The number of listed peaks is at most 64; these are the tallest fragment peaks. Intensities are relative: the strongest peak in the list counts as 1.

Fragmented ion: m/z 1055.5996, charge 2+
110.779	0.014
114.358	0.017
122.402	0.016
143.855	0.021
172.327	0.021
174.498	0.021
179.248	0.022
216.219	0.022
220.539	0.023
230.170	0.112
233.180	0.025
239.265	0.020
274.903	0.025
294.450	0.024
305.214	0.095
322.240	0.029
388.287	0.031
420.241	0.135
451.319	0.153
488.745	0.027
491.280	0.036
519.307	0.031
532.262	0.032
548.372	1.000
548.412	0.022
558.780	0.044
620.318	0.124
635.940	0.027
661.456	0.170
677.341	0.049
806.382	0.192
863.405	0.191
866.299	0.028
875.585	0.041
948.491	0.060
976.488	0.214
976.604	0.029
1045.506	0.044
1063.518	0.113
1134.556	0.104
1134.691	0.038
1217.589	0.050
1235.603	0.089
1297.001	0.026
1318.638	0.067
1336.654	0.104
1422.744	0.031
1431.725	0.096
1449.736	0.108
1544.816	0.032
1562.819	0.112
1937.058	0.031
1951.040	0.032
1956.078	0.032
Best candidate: [TMTpro]-DAEGEGLSATTLLPK[TMTpro] (0.99)
Mass error: +1.5 ppm
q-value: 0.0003
Organism: Mus musculus
Observed mass: 2109.185 Da
Order taken from the database: none
Ions assigned:
110.779	0.014 <unassigned>
114.358	0.017 <unassigned>
122.402	0.016 <unassigned>
143.855	0.021 <unassigned>
172.327	0.021 <unassigned>
174.498	0.021 <unassigned>
179.248	0.022 <unassigned>
216.219	0.022 <unassigned>
220.539	0.023 <unassigned>
230.170	0.112 <unassigned>
233.180	0.025 <unassigned>
239.265	0.020 <unassigned>
274.903	0.025 <unassigned>
294.450	0.024 <unassigned>
305.214	0.095 <tag ion>
322.240	0.029 <unassigned>
388.287	0.031 <unassigned>
420.241	0.135 <b1>
451.319	0.153 <y1>
488.745	0.027 <unassigned>
491.280	0.036 <b2>
519.307	0.031 <unassigned>
532.262	0.032 <unassigned>
548.372	1.000 <y2>
548.412	0.022 <unassigned>
558.780	0.044 <unassigned>
620.318	0.124 <b3>
635.940	0.027 <unassigned>
661.456	0.170 <y3>
677.341	0.049 <b4>
806.382	0.192 <b5>
863.405	0.191 <b6>
866.299	0.028 <unassigned>
875.585	0.041 <y5>
948.491	0.060 <a7>
976.488	0.214 <b7>
976.604	0.029 <unassigned>
1045.506	0.044 <b8-18>
1063.518	0.113 <b8>
1134.556	0.104 <b9>
1134.691	0.038 <unassigned>
1217.589	0.050 <b10-18>
1235.603	0.089 <b10>
1297.001	0.026 <unassigned>
1318.638	0.067 <b11-18>
1336.654	0.104 <b11>
1422.744	0.031 <unassigned>
1431.725	0.096 <b12-18>
1449.736	0.108 <b12>
1544.816	0.032 <b13-18>
1562.819	0.112 <b13>
1937.058	0.031 <unassigned>
1951.040	0.032 <unassigned>
1956.078	0.032 <unassigned>

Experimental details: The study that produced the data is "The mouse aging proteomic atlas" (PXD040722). Origin (species): Mus musculus. Sample details: strain: C57BL/6J; genotype: wild type; mixed in run: ages 6, 15, 24 and 30 months. Peptides were generated by digestion with trypsin. Instrument | Orbitrap Fusion Lumos.